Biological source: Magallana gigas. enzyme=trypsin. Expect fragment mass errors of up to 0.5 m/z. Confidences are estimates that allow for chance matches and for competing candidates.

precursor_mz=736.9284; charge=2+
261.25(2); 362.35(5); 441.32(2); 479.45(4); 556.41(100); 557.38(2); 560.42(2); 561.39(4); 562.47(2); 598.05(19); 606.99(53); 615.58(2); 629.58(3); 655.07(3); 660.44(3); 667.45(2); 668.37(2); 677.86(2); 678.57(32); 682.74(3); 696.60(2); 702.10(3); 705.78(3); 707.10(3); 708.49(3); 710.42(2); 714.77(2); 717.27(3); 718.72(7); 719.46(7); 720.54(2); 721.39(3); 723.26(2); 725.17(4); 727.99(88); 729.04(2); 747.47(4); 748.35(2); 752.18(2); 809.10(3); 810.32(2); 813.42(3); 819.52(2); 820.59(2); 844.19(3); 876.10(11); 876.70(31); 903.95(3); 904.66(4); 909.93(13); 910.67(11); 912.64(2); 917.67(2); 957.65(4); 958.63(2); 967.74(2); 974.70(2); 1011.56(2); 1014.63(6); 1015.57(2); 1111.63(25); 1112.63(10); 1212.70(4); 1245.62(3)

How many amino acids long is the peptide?
It contains 14 residues.

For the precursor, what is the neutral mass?
1471.842 Da; that is (m/z − 1.00728) times 2.

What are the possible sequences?
LFTPGPLSVSLSVR
How sure: 0.99

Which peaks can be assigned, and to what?
- 362.35: b3
- 441.32: b4-18
- 479.45: y9^2
- 556.41: y11^2
- 561.39: y5
- 562.47: y5 isotope
- 598.05: y12-18^2
- 606.99: y12^2
- 660.44: y6
- 708.49: b7-18
- 727.99: prec-18^2
- 747.47: y7
- 748.35: y7 isotope
- 813.42: b8
- 912.64: b9
- 957.65: y9
- 958.63: y9 isotope
- 1014.63: y10
- 1015.57: y10 isotope
- 1111.63: y11
- 1212.70: y12